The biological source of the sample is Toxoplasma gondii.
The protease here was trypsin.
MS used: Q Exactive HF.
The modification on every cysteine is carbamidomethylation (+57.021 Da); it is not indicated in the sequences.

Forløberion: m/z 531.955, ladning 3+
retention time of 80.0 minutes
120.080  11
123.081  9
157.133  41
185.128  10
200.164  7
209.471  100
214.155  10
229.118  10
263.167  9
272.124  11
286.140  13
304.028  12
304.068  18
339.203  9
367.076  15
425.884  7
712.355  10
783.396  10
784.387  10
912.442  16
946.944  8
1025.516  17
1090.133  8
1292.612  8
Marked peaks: y6 (712.355), y7 +A (783.396), y8 +E (912.442), y9 +I (1025.516), b2 +AI (185.128), a2 (157.133), internal-DGV (272.124), internal-LDG (286.140)
Suggested sequence: AILDGVIEAAIDHEK 90%
Matched intensity: 34%
Protein's organism: Toxoplasma gondii